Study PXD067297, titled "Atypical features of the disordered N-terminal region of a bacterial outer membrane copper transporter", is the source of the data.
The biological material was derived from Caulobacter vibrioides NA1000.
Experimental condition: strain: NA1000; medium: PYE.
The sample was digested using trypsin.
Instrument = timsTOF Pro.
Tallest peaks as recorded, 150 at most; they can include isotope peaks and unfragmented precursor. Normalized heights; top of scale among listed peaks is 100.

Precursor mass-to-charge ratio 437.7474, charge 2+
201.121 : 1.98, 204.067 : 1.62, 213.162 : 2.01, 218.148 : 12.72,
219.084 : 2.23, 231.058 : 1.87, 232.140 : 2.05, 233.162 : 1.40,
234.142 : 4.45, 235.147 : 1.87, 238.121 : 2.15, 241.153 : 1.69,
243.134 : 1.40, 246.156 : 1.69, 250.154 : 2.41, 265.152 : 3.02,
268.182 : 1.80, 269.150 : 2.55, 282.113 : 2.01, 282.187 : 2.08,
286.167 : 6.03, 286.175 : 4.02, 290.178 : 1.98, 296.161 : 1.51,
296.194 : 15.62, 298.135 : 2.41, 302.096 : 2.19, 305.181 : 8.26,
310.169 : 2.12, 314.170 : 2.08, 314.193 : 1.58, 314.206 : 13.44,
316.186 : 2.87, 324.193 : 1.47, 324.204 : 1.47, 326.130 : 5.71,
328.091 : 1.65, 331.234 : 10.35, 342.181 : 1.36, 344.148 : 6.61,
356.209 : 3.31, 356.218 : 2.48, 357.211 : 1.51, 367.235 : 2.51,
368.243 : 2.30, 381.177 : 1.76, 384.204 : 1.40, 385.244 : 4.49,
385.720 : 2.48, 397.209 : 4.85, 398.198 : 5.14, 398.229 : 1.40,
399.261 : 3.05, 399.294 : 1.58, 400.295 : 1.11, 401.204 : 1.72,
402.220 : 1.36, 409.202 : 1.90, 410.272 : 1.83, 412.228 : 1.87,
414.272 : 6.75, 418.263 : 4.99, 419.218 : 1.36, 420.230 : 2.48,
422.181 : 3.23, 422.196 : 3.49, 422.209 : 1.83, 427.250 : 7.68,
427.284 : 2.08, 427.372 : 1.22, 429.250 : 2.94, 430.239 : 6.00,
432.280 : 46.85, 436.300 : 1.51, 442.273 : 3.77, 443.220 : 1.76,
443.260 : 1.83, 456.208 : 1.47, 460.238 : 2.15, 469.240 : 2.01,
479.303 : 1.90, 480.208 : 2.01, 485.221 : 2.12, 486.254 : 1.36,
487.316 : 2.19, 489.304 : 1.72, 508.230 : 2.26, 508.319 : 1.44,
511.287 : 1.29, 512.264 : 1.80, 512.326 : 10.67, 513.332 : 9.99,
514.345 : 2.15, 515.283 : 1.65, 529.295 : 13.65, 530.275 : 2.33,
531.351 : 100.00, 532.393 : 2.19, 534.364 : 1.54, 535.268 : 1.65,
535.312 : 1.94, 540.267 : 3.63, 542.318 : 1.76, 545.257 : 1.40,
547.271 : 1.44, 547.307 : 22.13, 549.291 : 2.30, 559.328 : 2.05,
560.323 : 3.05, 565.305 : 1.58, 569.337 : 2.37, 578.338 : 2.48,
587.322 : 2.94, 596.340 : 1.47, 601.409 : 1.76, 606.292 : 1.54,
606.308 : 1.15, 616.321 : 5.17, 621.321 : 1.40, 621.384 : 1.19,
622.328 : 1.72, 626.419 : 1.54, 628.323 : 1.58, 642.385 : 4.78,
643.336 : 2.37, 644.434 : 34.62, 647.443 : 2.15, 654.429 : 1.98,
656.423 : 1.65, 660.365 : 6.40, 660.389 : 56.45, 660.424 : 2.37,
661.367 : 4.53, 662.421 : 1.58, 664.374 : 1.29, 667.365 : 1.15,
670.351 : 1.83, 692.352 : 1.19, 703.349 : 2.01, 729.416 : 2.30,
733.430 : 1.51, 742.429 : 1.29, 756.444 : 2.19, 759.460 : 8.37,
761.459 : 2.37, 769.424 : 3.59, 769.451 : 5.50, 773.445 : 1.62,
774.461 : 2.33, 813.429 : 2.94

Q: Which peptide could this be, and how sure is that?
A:
- DDIVTLAK (0.99)

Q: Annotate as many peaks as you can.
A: 201.121 y2-NH3, 218.148 y2, 231.058 b2, 286.175 TLA internal, 314.206 y3-NH3, 326.130 b3-H2O, 331.234 y3, 344.148 b3, 385.244 VTLA internal, 414.272 y4-H2O, 432.280 y4, 443.220 b4, 531.351 y5, 626.419 y6-H2O, 644.434 y6, 742.429 y7-NH3, 759.460 y7
Further peaks fit a co-eluting peptide: NVLELASK, charge 2, m/z 437.25; its peaks: 234.142 y2, 305.181 y3, 418.263 y4, 547.307 y5, 660.389 y6